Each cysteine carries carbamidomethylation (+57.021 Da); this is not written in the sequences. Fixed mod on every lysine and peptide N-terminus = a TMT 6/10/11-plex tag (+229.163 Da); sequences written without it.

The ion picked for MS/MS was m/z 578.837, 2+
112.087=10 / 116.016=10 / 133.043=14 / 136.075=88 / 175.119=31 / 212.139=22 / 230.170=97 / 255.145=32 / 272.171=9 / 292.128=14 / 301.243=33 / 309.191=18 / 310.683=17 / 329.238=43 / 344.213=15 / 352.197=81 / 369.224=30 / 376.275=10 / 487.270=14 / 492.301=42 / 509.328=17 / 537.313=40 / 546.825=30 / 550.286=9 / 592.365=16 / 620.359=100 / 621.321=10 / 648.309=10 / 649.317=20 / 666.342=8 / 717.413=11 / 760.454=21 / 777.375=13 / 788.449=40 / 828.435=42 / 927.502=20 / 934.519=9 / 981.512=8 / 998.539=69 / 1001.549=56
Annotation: 175.119: y1 +R, 272.171: y2 +P, 369.224: y3 +P, 537.313: y5 +PA, 828.435: y7 +YQ, 329.238: b1 +V, 492.301: b2 +Y, 620.359: b3 +Q, 717.413: b4 +P, 788.449: b5 +A, 255.145: y2-NH3, 352.197: y3-NH3, 301.243: a1, 592.365: a3, 760.454: a5, 292.128: int YQ, 112.087: R-NH3 immonium, 136.075: Y immonium, 230.170: intact tag
Interpretation: VYQPAPPR
ID confidence: secure
Also possible: none in contention
Modifications: only the fixed ones
Theoretical neutral mass: 1155.6603 Da
Protein match: Myosin 10A, isoform D (Myo10A, Q0KHU0)
Protein positions: 2138-2145
Order taken from the database: none

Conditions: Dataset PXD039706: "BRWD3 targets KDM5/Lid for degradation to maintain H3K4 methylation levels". The origin of the sample is Drosophila melanogaster. The sample: material: embryos; time: 18-24 h after egg laying; extract: anti-HA immunoprecipitation; mixed conditions: BRWD3-HA IP and Oregon-R control IP, 3 replicates each. The peptides result from digestion with trypsin. Fragment spectra were generated by HCD and measured on Orbitrap Fusion.